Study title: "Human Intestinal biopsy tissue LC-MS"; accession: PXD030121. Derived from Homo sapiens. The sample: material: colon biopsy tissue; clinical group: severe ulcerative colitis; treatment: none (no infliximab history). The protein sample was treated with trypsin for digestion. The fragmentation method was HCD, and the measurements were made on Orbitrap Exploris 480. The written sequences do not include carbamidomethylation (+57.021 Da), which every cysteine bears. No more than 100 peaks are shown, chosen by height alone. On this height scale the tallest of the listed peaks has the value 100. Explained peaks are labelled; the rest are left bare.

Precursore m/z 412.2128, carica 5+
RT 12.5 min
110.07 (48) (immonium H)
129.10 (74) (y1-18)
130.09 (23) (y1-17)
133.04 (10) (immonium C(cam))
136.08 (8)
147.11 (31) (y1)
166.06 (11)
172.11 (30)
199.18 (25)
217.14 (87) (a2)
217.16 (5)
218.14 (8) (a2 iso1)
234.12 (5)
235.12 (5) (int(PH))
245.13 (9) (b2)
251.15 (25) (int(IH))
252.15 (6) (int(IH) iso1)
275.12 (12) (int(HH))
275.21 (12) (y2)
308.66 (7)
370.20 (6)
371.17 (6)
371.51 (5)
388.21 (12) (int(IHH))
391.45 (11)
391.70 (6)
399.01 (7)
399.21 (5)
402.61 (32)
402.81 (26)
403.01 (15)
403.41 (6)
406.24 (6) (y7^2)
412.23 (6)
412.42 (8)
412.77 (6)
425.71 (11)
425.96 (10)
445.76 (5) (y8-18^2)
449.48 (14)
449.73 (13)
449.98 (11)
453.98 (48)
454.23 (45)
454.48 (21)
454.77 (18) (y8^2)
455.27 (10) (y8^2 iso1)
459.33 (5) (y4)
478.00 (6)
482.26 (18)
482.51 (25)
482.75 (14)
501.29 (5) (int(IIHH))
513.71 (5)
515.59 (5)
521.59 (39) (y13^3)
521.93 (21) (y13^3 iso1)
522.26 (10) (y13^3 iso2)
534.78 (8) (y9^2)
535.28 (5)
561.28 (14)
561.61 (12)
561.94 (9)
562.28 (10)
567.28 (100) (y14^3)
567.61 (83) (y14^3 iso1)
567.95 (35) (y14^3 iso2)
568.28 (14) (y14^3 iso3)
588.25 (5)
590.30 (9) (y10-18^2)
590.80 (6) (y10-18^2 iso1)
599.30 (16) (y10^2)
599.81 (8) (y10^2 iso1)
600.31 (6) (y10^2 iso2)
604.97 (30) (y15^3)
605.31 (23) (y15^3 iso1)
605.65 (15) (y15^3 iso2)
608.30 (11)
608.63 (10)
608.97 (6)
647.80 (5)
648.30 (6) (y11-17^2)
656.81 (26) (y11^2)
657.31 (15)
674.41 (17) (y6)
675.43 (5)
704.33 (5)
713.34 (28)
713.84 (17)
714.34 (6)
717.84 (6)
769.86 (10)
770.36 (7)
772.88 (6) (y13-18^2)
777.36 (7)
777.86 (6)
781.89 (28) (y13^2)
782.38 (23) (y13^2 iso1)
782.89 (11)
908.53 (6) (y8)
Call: MIIHHLDECPHSQALKK
Reliability: 0.99
PTMs: only the fixed ones | Elemental formula: C89H145N27O25S2 | Precursor mass error: -3.4 ppm | Share of listed intensity explained: 58% | Backbone bonds with an ion: 12 of 16 | Protein: Anterior gradient protein 2 homolog (AGR2, O95994) | Species: Homo sapiens | Peptide ends: one end was not made by the enzyme | Order taken from the database: M1-I2, H5-L6, S12-Q13, A14-L15